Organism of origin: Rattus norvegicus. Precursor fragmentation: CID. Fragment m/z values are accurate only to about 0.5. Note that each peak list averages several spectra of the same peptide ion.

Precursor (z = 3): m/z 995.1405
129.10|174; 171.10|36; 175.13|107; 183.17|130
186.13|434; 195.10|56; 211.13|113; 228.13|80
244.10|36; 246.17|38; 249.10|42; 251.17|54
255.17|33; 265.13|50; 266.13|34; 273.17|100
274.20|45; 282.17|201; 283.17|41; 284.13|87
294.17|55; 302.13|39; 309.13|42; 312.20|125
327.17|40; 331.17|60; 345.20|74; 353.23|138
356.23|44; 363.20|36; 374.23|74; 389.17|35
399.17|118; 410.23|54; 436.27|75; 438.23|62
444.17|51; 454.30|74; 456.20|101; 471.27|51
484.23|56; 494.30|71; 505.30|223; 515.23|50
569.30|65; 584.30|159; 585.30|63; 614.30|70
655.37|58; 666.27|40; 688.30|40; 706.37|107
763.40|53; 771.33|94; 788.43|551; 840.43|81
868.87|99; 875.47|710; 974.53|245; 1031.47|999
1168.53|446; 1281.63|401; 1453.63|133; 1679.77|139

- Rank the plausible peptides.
  TSGKPIAATM(+15.99)C(+57.02)IGPEGDLHGVSPGEC(+57.02)AVR [confident, 99%]

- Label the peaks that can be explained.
  b2-H2O 171.10 | y1 175.13 | b3-H2O 228.13 | b3 246.17 | y3-H2O 327.17 | y3 345.20 | b4-H2O 356.23 | b4 374.23 | y8²⁺ 438.23 | b5-NH3 454.30 | b5 471.27 | y4 505.30 | b6 584.30 | b6 iso1 585.30 | b7 655.37 | y7 788.43 | y16²⁺ 840.43 | y17²⁺ 868.87 | y8 875.47 | b10 or y9 974.53 | y10 1031.47 | y11 1168.53 | y12 1281.63 | y14 1453.63 | y16 1679.77

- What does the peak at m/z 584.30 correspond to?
  m/z 584.30: b6, the first 6 residues (TSGKPI), charge 1+.

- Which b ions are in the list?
  b3, b4, b5, b6 and b7.